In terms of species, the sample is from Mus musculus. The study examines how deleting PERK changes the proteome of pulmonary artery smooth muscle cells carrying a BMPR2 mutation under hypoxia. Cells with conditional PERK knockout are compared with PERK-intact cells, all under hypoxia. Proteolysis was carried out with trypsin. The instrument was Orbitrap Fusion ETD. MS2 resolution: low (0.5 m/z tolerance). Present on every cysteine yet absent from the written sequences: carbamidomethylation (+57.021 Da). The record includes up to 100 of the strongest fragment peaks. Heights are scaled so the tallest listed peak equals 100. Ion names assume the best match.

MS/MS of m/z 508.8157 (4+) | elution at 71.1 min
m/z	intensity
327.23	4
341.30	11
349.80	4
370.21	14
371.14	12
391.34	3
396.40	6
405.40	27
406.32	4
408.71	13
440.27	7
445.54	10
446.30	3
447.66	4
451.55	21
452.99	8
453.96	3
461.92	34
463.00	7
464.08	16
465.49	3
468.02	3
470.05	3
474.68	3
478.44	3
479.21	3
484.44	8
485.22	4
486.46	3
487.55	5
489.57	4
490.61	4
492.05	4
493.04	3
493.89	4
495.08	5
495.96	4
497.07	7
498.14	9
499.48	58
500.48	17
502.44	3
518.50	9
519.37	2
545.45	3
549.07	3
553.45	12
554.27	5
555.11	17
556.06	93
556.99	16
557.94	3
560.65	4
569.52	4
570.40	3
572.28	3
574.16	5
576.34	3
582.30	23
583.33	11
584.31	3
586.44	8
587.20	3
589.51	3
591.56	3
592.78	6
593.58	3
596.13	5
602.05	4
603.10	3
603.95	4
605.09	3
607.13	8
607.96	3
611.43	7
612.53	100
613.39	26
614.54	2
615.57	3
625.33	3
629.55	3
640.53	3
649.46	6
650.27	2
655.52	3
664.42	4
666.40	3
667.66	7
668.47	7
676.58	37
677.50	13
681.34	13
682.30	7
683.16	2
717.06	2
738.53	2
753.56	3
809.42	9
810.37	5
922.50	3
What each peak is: 341.30 b6(2+); 370.21 b3; 405.40 b7(2+); 408.71 y10(3+); 451.55 y11(3+); 461.92 b8(2+); 499.48 y8(2+); 518.50 b9(2+); 556.06 y9(2+); 582.30 b5; 583.33 b5 M+1; 612.53 y10(2+); 676.58 y11(2+); 681.34 b6; 682.30 b6 M+1; 809.42 b7; 810.37 b7 M+1; 922.50 b8
Candidates, best first:
  KQLPDVQLLAQQLLLRR - confident
Molecular formula: C91H162N28O24
Monoisotopic mass: 2031.2317 Da
Precursor mass error: +1.0 ppm
Bond coverage: 6 of 16
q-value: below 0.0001